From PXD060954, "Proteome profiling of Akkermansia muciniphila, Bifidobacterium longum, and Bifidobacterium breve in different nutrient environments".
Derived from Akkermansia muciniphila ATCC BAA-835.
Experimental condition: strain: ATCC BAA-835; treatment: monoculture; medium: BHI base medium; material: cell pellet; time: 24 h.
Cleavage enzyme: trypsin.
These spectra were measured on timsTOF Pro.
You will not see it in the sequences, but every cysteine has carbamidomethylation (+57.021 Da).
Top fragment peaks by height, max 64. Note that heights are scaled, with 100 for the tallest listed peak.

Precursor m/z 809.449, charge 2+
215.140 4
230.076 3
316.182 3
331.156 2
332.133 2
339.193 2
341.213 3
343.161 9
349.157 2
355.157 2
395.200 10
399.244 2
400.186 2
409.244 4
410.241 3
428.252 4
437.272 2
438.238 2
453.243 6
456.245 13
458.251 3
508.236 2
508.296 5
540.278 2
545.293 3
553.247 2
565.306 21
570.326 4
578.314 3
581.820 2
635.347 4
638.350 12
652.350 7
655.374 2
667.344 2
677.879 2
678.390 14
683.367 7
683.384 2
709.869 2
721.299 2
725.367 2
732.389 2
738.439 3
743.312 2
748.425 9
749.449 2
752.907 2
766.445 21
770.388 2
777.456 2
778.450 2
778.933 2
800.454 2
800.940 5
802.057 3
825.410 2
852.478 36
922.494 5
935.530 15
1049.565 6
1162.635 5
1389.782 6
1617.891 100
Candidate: IDGGLLNGTVLGLGYR
P(correct): 99%
Other contenders: none found
Theoretical neutral mass: 1616.8886 Da
Matched intensity: 57%
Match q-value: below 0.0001
Source protein: TonB-dependent receptor (Amuc_0336, B2UMW9)
Residues: 642-657
Organism: Akkermansia muciniphila
Measured neutral mass: 1616.883 Da
Peaks accounted for:
- internal-DGG, 230.076
- b4, 343.161
- y3, 395.200
- b5-H2O, 438.238
- b5, 456.245
- y4, 508.296
- y5, 565.306
- y11^2+, 581.820
- a7, 655.374
- y6, 678.390
- b7, 683.367
- y15^2+, 752.907
- y7, 777.456
- parent-H2O^2+, 800.454
- parent-NH3^2+, 800.940
- b10-H2O, 922.494
- y9, 935.530
- y10, 1049.565
- y11, 1162.635
- y14, 1389.782
- parent, 1617.891